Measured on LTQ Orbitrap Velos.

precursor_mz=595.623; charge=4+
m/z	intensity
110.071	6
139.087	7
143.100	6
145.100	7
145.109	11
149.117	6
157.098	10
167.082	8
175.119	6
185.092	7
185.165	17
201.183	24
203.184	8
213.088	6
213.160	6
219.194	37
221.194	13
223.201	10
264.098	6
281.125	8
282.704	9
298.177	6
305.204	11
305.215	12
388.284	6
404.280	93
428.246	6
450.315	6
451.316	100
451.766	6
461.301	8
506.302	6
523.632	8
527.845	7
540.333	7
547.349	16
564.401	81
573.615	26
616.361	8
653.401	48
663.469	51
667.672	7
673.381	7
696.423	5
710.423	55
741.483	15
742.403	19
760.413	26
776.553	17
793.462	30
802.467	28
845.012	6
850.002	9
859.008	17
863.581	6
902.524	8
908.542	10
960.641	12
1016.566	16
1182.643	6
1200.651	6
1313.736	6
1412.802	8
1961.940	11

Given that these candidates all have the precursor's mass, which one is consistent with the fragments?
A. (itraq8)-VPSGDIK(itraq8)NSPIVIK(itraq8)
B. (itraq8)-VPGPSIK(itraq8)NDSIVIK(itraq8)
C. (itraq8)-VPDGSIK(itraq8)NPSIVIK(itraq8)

Answer: C

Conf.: firm
Peak assignments: int PS-CO = 157.098 | int PS-H2O = 167.082 | int PS = 185.092 | int IV-CO = 185.165 | int PD = 213.088 | int IV = 213.160 | y2++ = 282.704 | int PSI = 298.177 | cleaved tag = 305.215 | b1 = 404.280 | y1 = 451.316 | int K(itraq8)N = 547.349 | y2 = 564.401 | b3 = 616.361 | b7++ = 653.401 | y3 = 663.469 | b4 = 673.381 | b8++ = 710.423 | b5-H2O = 742.403 | b5 = 760.413 | y4 = 776.553 | b10-H2O++ = 793.462 | b10++ = 802.467 | b11-H2O++ = 850.002 | b11++ = 859.008 | y5 = 863.581 | int PDGSIK(itraq8) = 902.524 | b12++ = 908.542 | y6 = 960.641